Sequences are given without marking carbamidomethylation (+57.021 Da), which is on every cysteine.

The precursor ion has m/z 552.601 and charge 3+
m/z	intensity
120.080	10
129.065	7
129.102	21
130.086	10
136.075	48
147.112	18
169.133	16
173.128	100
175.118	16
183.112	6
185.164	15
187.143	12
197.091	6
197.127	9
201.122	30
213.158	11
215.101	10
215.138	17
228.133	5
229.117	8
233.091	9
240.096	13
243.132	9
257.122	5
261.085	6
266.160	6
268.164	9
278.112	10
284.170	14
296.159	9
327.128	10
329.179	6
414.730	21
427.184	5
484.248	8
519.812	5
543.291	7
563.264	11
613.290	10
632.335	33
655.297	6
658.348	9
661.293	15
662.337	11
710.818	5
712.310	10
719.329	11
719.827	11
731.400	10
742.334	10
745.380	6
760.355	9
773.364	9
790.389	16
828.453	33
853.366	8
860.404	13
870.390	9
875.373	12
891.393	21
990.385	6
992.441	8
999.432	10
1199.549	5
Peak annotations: 147.112 y1 +K, 284.170 y2 +H, 484.248 y4 +AE, 613.290 y5 +E, 742.334 y6 +E, 870.390 y7 +Q, 999.432 y8 +E, 1199.549 y10 +SL, 201.122 b2 +SL, 329.179 b3 +Q, 129.102 y1-H2O, 130.086 y1-NH3, 266.160 y2-H2O, 853.366 y7-NH3, 427.184 y7-NH3++, 655.297 y11-H2O++, 719.329 y12-H2O++, 719.827 y12-NH3++, 183.112 b2-H2O, 173.128 a2
Top hit: SLQQSLEQEEAEHK - 99%
Modifications: none | Elemental formula: C68H110N20O28 | Calculated monoisotopic mass: 1654.7798 Da | Source protein: Rho-associated protein kinase 2 (ROCK2, A0A671WEK3) | Neutral mass: 1654.781 Da

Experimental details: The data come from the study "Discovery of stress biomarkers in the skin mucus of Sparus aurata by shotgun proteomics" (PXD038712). The biological material was derived from Sparus aurata. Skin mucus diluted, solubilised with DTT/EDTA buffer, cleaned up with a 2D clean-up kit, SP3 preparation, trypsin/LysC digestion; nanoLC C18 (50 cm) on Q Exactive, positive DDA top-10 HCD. Sample details: material: skin mucus; treatment: hypoxia. Enzyme: trypsin. Acquired on Q Exactive.